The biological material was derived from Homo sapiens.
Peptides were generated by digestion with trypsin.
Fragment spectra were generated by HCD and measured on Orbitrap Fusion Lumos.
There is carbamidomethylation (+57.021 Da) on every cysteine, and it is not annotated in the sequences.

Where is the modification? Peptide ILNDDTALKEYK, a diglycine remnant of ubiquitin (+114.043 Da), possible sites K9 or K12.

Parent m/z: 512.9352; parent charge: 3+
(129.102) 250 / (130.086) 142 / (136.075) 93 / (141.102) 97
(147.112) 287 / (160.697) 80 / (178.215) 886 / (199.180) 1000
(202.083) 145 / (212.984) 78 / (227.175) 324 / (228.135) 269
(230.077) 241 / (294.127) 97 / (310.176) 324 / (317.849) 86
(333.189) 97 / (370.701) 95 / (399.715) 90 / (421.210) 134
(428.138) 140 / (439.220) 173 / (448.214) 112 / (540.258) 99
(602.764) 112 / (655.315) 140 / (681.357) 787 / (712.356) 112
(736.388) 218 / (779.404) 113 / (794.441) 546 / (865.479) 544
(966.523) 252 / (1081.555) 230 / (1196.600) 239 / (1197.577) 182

The assignment to K9 agrees with y1+ at 147.112 and y2+ at 310.176, while the assignment to K12 does not. The modification is located at K9, i.e. ILNDDTALK[GG]EYK.

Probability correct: 0.99
Ions assigned: a2+ 199.180, y4+ 681.357, y5+ 794.441, y6+ 865.479, y2+ 310.176, b2+ 227.175, y1+ 147.112, LN internal 228.135, y7+ 966.523, y1-H2O+ 129.102, ND internal 230.077, y8+ 1081.555, y3+ 439.220, ND-CO internal 202.083, y1-NH3+ 130.086, y3-H2O+ 421.210, y11++ 712.356, immonium Y 136.075